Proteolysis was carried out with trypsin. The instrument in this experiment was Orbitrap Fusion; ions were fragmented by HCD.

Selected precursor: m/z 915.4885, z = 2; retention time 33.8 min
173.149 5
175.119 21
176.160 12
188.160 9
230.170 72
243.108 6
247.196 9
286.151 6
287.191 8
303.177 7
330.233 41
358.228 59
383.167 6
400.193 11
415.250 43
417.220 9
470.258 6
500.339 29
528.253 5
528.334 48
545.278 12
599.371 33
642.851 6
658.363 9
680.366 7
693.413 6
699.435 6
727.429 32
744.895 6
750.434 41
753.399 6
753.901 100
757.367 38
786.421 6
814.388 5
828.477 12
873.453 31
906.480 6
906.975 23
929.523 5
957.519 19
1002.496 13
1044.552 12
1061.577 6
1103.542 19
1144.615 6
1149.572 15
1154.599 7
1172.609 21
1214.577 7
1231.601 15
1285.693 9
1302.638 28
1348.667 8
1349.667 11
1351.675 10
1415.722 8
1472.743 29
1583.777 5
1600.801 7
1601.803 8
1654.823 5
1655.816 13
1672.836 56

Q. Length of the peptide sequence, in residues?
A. 14 residues long.

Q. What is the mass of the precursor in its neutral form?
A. The expression (m/z − 1.00728) × 2 evaluates to 1828.962 Da.

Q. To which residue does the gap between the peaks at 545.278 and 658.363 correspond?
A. A residue mass of 113.084, that of leucine or isoleucine (L/I), matches the observed gap of 113.085.

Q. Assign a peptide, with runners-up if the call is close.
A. (tmt)-QGLAQTESQIQNQR (99%)

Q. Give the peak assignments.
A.
  175.12 y1
  230.17 whole tag
  243.11 int(QN)
  286.15 y2-NH3
  303.18 y2
  330.23 a1
  358.23 b1
  400.19 y3-NH3
  415.25 b2
  417.22 y3
  500.34 a3
  528.25 y4-NH3
  528.33 b3
  545.28 y4
  599.37 b4
  658.36 y5
  699.44 a5
  727.43 b5
  786.42 y6
  828.48 b6
  873.45 y7
  906.48 precursor-H2O²⁺
  906.98 precursor-NH3²⁺
  929.52 a7
  957.52 b7
  1002.50 y8
  1044.55 b8
  1103.54 y9
  1144.62 a9
  1154.60 b9-H2O
  1172.61 b9
  1214.58 y10-NH3
  1231.60 y10
  1285.69 b10
  1302.64 y11
  1415.72 y12
  1472.74 y13

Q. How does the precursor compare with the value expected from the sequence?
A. Compared with the calculated m/z (915.4870), the error amounts to +1.6 ppm.

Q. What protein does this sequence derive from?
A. GH11711p (CG17093, Q9VKT1), residues 238 to 251.

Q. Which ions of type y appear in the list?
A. y1, y2, y3, y4, y5, y6, y7, y8, y9, y10, y11, y12 and y13.